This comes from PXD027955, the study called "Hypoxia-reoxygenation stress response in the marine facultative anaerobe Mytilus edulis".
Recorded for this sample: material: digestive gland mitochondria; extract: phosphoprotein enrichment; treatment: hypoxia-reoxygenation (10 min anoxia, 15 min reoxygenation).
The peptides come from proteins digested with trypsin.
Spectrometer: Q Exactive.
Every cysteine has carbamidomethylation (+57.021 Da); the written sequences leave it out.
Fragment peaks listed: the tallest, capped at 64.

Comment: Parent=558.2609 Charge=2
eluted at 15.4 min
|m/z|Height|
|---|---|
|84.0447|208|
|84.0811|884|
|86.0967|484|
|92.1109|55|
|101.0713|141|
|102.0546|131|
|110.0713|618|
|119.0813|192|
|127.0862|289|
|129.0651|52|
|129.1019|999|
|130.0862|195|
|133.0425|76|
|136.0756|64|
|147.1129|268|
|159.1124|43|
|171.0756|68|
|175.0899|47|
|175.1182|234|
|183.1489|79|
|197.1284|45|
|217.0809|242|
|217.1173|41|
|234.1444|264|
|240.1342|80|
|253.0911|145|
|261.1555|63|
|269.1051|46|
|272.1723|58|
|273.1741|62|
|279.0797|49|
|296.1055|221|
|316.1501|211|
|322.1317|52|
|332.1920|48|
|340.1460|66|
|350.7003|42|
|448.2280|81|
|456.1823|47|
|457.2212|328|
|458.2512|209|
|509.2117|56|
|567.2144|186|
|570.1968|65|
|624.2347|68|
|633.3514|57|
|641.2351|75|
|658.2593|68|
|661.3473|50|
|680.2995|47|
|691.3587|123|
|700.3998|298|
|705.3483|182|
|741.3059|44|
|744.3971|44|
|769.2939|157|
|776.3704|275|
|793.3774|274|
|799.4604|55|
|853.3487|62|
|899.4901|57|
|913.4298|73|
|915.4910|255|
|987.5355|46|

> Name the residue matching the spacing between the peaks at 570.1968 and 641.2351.
Gap: 71.0383 | Match: alanine (A) | Residue mass: 71.0371

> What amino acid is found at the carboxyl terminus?
It is lysine (K).

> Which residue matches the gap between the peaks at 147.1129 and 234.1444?
A residue mass of 87.0320, that of serine (S), matches the observed gap of 87.0315.

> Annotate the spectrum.
84.0447: Q-NH3 immonium; 84.0811: K-NH3 immonium; 86.0967: L/I immonium; 101.0713: Q immonium; 110.0713: H immonium; 129.1019: y1-H2O; 130.0862: y1-NH3; 147.1129: y1; 175.0899: a2; 217.1173: y2-NH3; 234.1444: y2; 322.1317: b3-H2O; 340.1460: b3; 457.2212: y8++; 570.1968: b5; 641.2351: b6; 661.3473: y6; 769.2939: b7; 776.3704: y7; 913.4298: y8

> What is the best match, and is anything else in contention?
AMHDDAQISK
Est. probability: 0.99

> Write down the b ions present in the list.
b3, b5, b6 and b7.